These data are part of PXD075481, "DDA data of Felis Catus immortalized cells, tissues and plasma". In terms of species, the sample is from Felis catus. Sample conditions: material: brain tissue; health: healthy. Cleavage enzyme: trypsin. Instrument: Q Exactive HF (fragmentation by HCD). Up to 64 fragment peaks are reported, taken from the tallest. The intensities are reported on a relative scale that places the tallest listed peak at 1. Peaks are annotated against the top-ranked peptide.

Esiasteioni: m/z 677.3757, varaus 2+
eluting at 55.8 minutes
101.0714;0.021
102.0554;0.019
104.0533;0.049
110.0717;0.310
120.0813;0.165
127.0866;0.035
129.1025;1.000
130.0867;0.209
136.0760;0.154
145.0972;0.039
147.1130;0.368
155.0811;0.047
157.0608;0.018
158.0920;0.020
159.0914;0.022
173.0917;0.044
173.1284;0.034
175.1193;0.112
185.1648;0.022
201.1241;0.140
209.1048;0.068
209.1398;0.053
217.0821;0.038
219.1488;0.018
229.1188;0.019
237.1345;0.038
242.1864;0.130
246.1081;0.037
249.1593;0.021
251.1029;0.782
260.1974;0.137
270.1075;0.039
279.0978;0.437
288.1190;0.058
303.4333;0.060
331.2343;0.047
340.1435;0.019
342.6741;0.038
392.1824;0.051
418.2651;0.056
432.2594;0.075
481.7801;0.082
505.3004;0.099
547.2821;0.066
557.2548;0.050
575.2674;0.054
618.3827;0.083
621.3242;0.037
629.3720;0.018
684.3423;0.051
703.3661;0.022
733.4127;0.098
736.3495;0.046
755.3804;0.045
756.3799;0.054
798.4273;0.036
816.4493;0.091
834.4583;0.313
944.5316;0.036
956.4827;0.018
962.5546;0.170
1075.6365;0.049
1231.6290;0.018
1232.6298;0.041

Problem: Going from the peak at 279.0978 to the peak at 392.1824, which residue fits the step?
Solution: The match is leucine or isoleucine (L/I): gap 113.0846, residue mass 113.0841.

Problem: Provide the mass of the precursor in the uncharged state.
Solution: 1352.737 Da, i.e. (m/z − 1.00728) × 2.

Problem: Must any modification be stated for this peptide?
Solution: Modifications to report: none.

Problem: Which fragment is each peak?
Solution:
m/z 147.1130: y1
m/z 260.1974: y2
m/z 331.2343: y3
m/z 418.2651: y4
m/z 505.3004: y5
m/z 618.3827: y6
m/z 733.4127: y7
m/z 834.4583: y8
m/z 962.5546: y9
m/z 481.7801: y9^2
m/z 1075.6365: y10
m/z 279.0978: b2
m/z 392.1824: b3
m/z 621.3242: b5
m/z 736.3495: b6
m/z 129.1025: y1-18
m/z 130.0867: y1-17
m/z 242.1864: y2-18
m/z 816.4493: y8-18
m/z 251.1029: a2
m/z 173.1284: IS-28 internal
m/z 201.1241: IS internal
m/z 217.0821: TD internal
m/z 229.1188: DI internal
m/z 246.1081: SSA internal
m/z 136.0760: imm Y

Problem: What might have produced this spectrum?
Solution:
1. DYLKTDISSALK [0.99]

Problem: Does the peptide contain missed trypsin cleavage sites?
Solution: Number missed: 1, directly after K4.

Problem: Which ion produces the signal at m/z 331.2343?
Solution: Peak m/z 331.2343 -> y3: the last 3 residues (ALK), charge 1+.

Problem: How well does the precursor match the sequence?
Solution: Expected m/z 677.3666; deviation +13.4 ppm.

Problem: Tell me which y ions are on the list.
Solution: y1, y2, y3, y4, y5, y6, y7, y8, y9 and y10.